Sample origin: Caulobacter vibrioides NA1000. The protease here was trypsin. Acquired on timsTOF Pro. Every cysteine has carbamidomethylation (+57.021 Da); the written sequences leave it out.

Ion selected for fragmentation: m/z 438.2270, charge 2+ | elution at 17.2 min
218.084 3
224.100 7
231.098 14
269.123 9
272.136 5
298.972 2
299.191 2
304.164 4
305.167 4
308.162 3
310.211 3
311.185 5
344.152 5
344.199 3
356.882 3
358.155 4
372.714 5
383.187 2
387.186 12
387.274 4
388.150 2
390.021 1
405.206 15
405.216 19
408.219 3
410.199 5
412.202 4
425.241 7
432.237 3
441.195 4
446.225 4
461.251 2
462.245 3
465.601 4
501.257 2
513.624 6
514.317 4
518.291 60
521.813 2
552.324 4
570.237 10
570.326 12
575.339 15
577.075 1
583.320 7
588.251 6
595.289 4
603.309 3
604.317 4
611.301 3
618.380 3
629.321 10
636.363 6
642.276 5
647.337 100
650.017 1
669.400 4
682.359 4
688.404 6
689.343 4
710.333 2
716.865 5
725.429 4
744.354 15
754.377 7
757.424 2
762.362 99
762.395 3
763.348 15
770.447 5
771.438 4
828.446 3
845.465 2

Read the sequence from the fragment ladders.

Precursor neutral mass is 874.439 Da (m/z 438.2270, charge state 2+).

y ladder, starting at 19.018 for water plus a proton, read from the C-terminus:
y2 304.164: +285.146 = a gap (could be E + R, or V + W, in either order)
y3 405.206: +101.042 = T
y4 518.291: +113.085 = L/I
y5 647.337: +129.046 = E
y6 762.362: +115.025 = D
Step from the final y ion to the whole peptide (MH+): 113.08 = L/I

These steps get as far as LDELT<gap 285.146>, leaving the gaps open. Any L could be I.

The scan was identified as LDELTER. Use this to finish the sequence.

285.146 Da is ER, whose residues add up to 285.144.
Peptide mass: 874.440 Da (calculated).

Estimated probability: 99%
Interpreted peaks:
231.098: internal-TE
304.164: y2
358.155: b3
405.206: y3
501.257: y4-NH3
518.291: y4
629.321: y5-H2O
647.337: y5
744.354: y6-H2O
762.362: y6